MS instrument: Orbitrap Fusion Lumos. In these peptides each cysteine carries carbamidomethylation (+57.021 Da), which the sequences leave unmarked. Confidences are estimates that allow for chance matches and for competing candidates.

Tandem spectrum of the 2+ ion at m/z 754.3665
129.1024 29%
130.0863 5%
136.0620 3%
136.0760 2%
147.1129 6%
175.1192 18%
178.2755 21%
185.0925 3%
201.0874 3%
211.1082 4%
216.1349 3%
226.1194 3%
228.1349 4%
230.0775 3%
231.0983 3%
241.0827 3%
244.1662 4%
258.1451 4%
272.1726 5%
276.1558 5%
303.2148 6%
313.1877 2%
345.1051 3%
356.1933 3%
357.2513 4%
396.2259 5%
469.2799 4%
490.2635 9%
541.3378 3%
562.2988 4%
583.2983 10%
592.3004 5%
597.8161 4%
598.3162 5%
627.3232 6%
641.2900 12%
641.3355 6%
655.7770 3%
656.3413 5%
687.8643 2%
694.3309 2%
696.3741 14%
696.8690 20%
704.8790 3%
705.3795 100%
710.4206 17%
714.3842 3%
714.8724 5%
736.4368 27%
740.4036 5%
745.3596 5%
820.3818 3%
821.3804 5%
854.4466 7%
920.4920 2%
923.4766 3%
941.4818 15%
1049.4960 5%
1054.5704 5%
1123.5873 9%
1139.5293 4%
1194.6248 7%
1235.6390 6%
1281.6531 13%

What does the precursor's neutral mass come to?
By the relation M = (m/z − 1.00728) × 2, M is 1506.718 Da.

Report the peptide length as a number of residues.
Number of residues: 13.

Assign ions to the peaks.
175.1192 is y1 +R | 490.2635 is y4 +SLD | 627.3232 is y5 +H | 740.4036 is y6 +L | 854.4466 is y7 +N | 941.4818 is y8 +S | 1054.5704 is y9 +L | 216.1349 is b2 +KS | 923.4766 is y8-H2O | 1123.5873 is y10-H3PO4 | 562.2988 is y10-H3PO4++ | 1194.6248 is y11-H3PO4 | 597.8161 is y11-H3PO4++ | 1281.6531 is y12-H3PO4 | 641.3355 is y12-H3PO4++ | 356.1933 is b4-H3PO4 | 469.2799 is b5-H3PO4 | 920.4920 is b9-H3PO4 | 1235.6390 is b12-H3PO4 | 705.3795 is p-H3PO4++ | 745.3596 is p-H2O++ | 228.1349 is internal-NL | 598.3162 is y11-H3PO4++ M+1

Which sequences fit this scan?
#1 KSAS[Phospho]LSNLHSLDR (0.99)